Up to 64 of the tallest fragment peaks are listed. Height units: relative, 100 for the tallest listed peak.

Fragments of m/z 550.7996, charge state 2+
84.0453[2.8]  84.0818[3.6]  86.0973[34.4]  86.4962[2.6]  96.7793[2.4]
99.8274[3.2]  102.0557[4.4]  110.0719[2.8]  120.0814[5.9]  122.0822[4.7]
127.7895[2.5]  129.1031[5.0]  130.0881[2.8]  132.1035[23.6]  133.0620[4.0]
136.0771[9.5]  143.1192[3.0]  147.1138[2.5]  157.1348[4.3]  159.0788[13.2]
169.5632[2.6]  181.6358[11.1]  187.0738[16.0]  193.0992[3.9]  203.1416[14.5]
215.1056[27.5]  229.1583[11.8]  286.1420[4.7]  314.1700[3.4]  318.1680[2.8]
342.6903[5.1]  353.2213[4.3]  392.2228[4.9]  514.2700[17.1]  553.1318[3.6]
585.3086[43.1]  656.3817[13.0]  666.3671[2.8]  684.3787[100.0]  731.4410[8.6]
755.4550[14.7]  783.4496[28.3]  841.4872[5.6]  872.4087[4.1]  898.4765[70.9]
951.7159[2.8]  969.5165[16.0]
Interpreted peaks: y1 +L = 132.1035, y2 +A = 203.1416, y3 +D = 318.1680, b4 = 514.2700, b5 +A = 585.3086, b6 +V = 684.3787, b6++ = 342.6903, b7 +V = 783.4496, b7++ = 392.2228, b8 +D = 898.4765, b9 +A = 969.5165, b6-H2O = 666.3671, a6 = 656.3817, a7 = 755.4550, internal DA-CO = 159.0788, internal DA = 187.0738, internal VD = 215.1056, internal DAV = 286.1420, imm. E-H2O = 84.0453, imm. L/I = 86.0973, imm. E = 102.0557
Matches:
  RIEDAVVDAL	0.99
Calculated monoisotopic mass: 1099.5873 Da; Error: -2.4 ppm; Measured neutral mass: 1099.585 Da; Termini: one end was not made by the enzyme

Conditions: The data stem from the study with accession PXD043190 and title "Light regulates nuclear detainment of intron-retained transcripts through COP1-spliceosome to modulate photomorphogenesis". Sample organism: Arabidopsis thaliana. The sample: genotype: DCS2 overexpression (YFP tag); treatment: immunoprecipitation bait DCS2 (YFP tag). Proteolysis was carried out with trypsin. Which instrument and fragmentation? Orbitrap Fusion and HCD.